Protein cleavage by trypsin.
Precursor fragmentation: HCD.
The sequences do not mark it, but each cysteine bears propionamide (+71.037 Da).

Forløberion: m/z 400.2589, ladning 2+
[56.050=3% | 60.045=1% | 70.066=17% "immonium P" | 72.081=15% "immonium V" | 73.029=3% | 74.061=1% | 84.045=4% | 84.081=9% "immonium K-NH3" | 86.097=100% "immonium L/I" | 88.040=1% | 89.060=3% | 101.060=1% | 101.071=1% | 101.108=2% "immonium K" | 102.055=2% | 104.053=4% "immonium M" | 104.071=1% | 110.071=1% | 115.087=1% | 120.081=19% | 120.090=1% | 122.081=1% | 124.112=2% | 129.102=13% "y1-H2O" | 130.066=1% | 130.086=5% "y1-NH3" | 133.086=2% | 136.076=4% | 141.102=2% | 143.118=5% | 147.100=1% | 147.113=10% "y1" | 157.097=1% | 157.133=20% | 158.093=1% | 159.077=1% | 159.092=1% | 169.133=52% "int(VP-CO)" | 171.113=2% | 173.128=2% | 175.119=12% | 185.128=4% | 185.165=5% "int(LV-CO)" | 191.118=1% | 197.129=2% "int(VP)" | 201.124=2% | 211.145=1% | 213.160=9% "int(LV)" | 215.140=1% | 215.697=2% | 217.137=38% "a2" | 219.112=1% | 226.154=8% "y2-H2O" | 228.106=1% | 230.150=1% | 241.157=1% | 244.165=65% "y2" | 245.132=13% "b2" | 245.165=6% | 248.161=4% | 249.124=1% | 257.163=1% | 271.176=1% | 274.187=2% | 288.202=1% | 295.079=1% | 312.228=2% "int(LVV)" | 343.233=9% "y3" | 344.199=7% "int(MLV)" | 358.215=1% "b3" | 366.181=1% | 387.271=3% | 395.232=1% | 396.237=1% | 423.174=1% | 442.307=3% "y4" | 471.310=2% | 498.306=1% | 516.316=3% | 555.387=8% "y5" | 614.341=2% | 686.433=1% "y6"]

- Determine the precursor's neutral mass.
  The calculation (m/z − 1.00728) × 2 returns 798.503 Da.

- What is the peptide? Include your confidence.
    LMLVVPK	0.99